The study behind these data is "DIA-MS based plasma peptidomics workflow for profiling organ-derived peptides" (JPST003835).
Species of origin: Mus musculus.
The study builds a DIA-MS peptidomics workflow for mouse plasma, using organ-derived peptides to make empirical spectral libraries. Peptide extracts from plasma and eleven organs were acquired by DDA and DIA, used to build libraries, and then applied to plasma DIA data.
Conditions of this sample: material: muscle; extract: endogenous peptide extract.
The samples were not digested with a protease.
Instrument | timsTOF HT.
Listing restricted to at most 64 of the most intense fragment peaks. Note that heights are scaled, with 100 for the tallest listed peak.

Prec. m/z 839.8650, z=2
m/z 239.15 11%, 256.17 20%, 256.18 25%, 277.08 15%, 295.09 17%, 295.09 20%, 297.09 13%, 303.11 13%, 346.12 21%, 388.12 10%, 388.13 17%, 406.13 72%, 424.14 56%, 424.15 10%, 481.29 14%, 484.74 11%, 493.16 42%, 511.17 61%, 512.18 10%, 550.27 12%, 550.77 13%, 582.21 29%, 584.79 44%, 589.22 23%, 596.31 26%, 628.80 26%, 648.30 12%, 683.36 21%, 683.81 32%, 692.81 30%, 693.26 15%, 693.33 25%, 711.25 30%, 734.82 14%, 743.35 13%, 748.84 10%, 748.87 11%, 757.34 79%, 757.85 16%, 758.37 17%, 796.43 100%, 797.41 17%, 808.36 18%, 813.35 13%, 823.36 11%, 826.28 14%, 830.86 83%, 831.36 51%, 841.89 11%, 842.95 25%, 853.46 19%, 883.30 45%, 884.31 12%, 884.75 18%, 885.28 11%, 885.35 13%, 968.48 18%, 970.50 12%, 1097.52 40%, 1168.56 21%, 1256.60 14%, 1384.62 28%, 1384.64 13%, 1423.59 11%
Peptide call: VRPQDSIGDEASEEM[+15.9949] - 0.99
PTMs: oxidation on M15 | Formula: C66H107N19O30S | Calculated mass: 1677.7152 Da | Error: +0.2 ppm | Bonds covered: 12 of 14 | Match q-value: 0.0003
Assignments: 239.15 = b2-NH3; 256.17 = b2; 277.08 = y2-H2O; 295.09 = y2; 346.12 = int. SEE; 406.13 = y3-H2O; 424.14 = y3; 481.29 = b4; 484.74 = b9 2+; 493.16 = y4-H2O; 511.17 = y4; 582.21 = y5; 584.79 = b11 2+; 596.31 = b5; 683.36 = b6; 683.81 = b13-H2O 2+; 692.81 = b13 2+; 711.25 = y6; 748.84 = b14-NH3 2+; 757.34 = b14 2+; 796.43 = b7; 826.28 = y7; 830.86 = p-H2O 2+; 831.36 = p-NH3 2+; 853.46 = b8; 883.30 = y8; 968.48 = b9; 1097.52 = b10; 1168.56 = b11; 1384.64 = b13